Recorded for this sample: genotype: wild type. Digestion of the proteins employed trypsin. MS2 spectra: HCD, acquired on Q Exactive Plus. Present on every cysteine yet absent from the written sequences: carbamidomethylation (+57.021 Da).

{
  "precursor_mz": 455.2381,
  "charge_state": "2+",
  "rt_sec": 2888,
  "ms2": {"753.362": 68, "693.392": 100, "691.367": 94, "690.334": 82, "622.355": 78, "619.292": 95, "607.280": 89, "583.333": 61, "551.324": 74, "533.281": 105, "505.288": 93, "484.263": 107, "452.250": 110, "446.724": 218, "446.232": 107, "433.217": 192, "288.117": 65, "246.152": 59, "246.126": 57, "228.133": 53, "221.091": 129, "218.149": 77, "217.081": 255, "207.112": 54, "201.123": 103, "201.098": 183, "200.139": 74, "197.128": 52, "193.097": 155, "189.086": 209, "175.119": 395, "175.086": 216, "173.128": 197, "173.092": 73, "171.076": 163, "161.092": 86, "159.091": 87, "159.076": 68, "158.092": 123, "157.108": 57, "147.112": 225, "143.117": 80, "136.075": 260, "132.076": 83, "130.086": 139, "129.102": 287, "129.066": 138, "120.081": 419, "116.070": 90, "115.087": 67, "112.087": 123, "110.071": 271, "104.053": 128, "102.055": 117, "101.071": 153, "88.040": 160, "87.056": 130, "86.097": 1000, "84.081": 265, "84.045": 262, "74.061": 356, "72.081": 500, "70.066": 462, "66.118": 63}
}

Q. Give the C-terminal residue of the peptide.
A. K (lysine).

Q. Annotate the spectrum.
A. 72.081: V immonium, 120.081: F immonium, 74.061: a1, 129.102: y1-H2O, 84.081: K-NH3 immonium, 217.081: b2, 147.112: y1, 446.724: p-NH3++, 189.086: a2, 88.040: D immonium, 130.086: y1-NH3, 452.250: y4, 446.232: p-H2O++, 201.123: y2-NH3, 693.392: y7, 622.355: y6, 218.149: y2, 200.139: y2-H2O, 288.117: b3

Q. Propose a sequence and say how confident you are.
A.
#1 TDAAVSFAK (prob. 99%)